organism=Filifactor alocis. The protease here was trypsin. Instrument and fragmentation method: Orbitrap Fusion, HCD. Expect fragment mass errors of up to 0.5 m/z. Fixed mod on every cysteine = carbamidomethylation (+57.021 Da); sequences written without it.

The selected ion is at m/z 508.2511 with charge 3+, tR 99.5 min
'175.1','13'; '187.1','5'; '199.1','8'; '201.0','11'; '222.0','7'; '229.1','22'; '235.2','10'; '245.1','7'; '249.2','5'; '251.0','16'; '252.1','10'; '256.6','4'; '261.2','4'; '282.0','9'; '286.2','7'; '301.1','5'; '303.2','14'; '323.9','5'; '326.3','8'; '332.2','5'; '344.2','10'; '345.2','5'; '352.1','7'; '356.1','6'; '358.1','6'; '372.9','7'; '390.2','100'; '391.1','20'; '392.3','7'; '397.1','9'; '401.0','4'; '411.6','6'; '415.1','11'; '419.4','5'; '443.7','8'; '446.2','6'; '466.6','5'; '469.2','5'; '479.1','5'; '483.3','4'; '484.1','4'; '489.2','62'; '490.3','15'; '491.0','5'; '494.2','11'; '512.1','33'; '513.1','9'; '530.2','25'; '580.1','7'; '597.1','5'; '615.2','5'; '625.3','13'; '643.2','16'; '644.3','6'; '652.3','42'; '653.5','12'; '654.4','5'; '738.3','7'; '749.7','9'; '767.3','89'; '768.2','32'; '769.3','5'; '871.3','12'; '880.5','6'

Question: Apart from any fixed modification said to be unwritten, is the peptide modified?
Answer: No, nothing to report.

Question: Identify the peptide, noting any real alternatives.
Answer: EGLDDILDYVSQR - almost certain

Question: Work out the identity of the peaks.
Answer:
175.1 → y1
187.1 → b2
245.1 → y4 2+
303.2 → y2
390.2 → y3
391.1 → y3 13C
397.1 → b4-H2O
415.1 → b4
489.2 → y4
490.3 → y4 13C
512.1 → b5-H2O
513.1 → b5-H2O 13C
530.2 → b5
625.3 → b6-H2O
643.2 → b6
644.3 → b6 13C
652.3 → y5
653.5 → y5 13C
767.3 → y6
768.2 → y6 13C
871.3 → b8
880.5 → y7

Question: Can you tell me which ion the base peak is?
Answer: The ion y3 gives the peak at m/z 390.2; it corresponds to the last 3 residues (SQR), charge 1+.

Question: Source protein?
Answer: GTPase Obg (obg, D6GSC6), residues 316 to 328.